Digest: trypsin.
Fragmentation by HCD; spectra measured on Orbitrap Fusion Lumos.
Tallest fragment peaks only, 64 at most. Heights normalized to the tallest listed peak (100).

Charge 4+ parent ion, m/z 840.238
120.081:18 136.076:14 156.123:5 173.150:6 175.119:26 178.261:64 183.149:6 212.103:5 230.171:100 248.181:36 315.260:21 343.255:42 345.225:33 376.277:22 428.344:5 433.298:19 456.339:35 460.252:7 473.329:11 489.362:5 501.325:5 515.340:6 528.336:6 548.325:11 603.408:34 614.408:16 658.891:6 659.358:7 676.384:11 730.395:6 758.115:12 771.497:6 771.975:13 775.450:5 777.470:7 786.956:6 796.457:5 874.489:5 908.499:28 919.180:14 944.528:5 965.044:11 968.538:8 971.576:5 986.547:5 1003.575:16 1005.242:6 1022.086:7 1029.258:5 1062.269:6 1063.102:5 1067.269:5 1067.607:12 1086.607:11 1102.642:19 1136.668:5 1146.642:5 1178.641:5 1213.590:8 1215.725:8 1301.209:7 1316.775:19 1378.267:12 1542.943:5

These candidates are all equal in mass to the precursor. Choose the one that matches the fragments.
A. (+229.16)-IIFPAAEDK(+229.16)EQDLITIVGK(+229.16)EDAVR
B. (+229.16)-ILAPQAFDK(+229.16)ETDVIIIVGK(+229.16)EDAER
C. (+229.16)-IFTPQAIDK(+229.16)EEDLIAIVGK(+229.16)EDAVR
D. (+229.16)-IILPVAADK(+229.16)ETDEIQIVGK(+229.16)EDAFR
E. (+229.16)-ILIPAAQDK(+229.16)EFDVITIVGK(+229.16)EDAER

Answer: A

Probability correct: 0.99
Fragment assignments: whole tag at 230.171, b1 at 343.255, b2 at 456.339, b3 at 603.408, y3 at 345.225, b12 2+ at 908.499, y1 at 175.119, a1 at 315.260, y10 at 1316.775, y8 at 1102.642, imm. F at 120.081, y7 at 1003.575, y21 3+ at 919.180, y12 2+ at 771.975, y16 3+ at 758.115, y21 2+ at 1378.267, b13 2+ at 965.044, b8 at 1086.607, y9 at 1215.725, y4 at 460.252, int(GK(+229.16)ED) at 659.358, b21 3+ at 1005.242, y10 2+ at 658.891, b10 2+ at 786.956, int(DK(+229.16)EQ) at 730.395, b5 at 771.497, y7-NH3 at 986.547, b7 at 971.576, y12 at 1542.943, y16 2+ at 1136.668, a2 at 428.344, b15-H2O 2+ at 1063.102, y17 3+ at 796.457